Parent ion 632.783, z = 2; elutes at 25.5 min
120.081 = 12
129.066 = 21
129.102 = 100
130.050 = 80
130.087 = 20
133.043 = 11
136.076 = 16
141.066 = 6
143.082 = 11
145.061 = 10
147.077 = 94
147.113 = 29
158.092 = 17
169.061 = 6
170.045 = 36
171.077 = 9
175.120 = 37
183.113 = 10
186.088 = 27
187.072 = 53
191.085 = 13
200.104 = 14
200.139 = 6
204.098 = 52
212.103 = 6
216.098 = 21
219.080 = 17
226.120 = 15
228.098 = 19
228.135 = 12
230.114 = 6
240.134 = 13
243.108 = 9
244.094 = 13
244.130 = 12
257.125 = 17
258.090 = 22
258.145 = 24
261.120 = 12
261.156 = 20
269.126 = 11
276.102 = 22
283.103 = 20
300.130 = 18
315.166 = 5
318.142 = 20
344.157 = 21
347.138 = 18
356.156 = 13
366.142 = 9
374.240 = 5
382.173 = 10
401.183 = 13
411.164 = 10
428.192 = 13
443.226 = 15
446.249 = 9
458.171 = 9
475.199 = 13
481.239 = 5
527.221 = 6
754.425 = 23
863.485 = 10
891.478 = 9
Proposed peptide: MSGAQVSGTQGGGQ (0.99)
Chemical formula: C48H81N17O21S | Intensity explained: 49% | Backbone bonds with an ion: 8 of 13 | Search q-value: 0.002 | From protein: Uncharacterized protein (TDE_2492, Q73JU3) | Observed mass: 1263.551 Da | Order not shown by the fragments: M1-S2, V6-Q10
Assignments:
y1+ 147.08
y2+ 204.10
y3+ 261.12
y4+ 318.14
b2+ 219.08
b3+ 276.10
b4+ 347.14
b5+ 475.20
y1-H2O+ 129.07
y1-NH3+ 130.05
y2-H2O+ 186.09
y2-NH3+ 187.07
y3-H2O+ 243.11
y3-NH3+ 244.09
y4-H2O+ 300.13
b3-H2O+ 258.09
b5-NH3+ 458.17
a2+ 191.09
int(SGA) 216.10
int(VSG-H2O) 226.12
int(VSG) 244.13
int(GAQ) 257.13
int(QVS) 315.17
int(SGAQ) 344.16

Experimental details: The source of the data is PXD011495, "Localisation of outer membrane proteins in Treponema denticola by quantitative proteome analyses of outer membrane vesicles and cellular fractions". Species: Treponema denticola ATCC 35405. Experimental condition: strain: ATCC 35405. The proteins underwent trypsin digestion. How were the spectra acquired? On Q Exactive, using HCD.